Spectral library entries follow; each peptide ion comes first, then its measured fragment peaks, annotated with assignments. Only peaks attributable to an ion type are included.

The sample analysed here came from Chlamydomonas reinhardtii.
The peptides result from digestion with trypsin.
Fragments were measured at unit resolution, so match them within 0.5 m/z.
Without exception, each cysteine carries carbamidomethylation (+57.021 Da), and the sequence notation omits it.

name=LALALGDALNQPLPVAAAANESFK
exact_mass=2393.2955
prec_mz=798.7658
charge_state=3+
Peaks
369.4 Th / 6.4 (b4)
482.4 Th / 8.2 (b5)
541.1 Th / 18.3 (b11 2+)
553.1 Th / 74.2 (y11 2+)
589.6 Th / 38.4 (b12 2+)
624.4 Th / 15.5 (y5)
646.2 Th / 25.7 (b13 2+)
654.4 Th / 5.0 (b7)
658.1 Th / 10.9 (y13 2+)
694.5 Th / 5.8 (b14 2+)
695.4 Th / 28.3 (y6)
696.4 Th / 10.5 (y6 M+1)
725.6 Th / 6.8 (b8)
744.3 Th / 16.0 (b15 2+)
766.4 Th / 25.1 (y7)
767.5 Th / 7.8 (y7 M+1)
815.0 Th / 9.1 (b17 2+)
837.5 Th / 22.4 (y8)
850.8 Th / 20.0 (b18 2+)
886.0 Th / 10.1 (b19 2+)
908.6 Th / 30.2 (y9)
909.6 Th / 9.7 (y9 M+1)
952.6 Th / 7.5 (b10)
953.7 Th / 4.9 (b10 M+1)
956.9 Th / 12.7 (y19 2+)
1007.8 Th / 11.0 (b21 2+)
1013.8 Th / 5.9 (y20 2+)
1051.3 Th / 7.4 (b22 2+)
1063.7 Th / 5.3 (b11-NH3)
1080.7 Th / 48.5 (b11)
1081.7 Th / 21.1 (b11 M+1)
1104.7 Th / 100.0 (y11)
1290.8 Th / 46.4 (b13)
1291.8 Th / 24.7 (b13 M+1)
ID confidence: almost certain

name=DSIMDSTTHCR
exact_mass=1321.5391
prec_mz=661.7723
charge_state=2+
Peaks
298.1 Th / 19.8 (b3-H2O)
316.2 Th / 10.6 (b3)
335.1 Th / 16.8 (y2)
447.1 Th / 6.8 (b4)
472.3 Th / 20.4 (y3)
504.3 Th / 43.3 (y8 2+)
560.8 Th / 21.6 (y9 2+)
573.3 Th / 22.8 (y4)
604.2 Th / 35.9 (y10 2+)
653.0 Th / 100.0 (precursor-H2O 2+)
674.4 Th / 16.3 (y5)
761.4 Th / 53.6 (y6)
762.3 Th / 14.7 (y6 M+1)
876.4 Th / 54.4 (y7)
877.4 Th / 22.4 (y7 M+1)
1007.5 Th / 39.8 (y8)
1008.5 Th / 17.9 (y8 M+1)
ID confidence: almost certain

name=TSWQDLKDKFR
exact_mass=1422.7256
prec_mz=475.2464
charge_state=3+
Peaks
159.1 Th / 1.9 (immonium W)
189.1 Th / 9.4 (b2)
403.9 Th / 32.7 (y6 2+)
412.8 Th / 26.3 (y9 3+)
441.7 Th / 12.3 (y10 3+)
450.4 Th / 3.3 (y3)
525.3 Th / 9.2 (y8 2+)
565.4 Th / 4.1 (y4)
618.3 Th / 100.0 (y9 2+ or b5)
662.1 Th / 35.3 (y10 2+)
ID confidence: almost certain